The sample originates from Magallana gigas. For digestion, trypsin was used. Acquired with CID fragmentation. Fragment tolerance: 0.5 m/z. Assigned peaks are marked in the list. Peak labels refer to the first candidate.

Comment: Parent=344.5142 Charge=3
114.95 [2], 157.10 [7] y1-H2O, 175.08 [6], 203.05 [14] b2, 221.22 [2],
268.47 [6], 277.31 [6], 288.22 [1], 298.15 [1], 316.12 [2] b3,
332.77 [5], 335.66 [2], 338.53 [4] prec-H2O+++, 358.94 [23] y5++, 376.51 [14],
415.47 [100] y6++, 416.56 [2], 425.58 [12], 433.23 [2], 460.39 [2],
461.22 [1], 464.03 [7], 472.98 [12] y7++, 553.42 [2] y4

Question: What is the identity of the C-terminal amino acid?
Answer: Arginine, R.

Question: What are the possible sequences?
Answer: SDLYQHLR, 99%

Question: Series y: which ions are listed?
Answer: y4, y5, y6 and y7.

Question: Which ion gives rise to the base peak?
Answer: The annotation at m/z 415.47 is y6++, which stands for the last 6 residues (LYQHLR), charge 2+.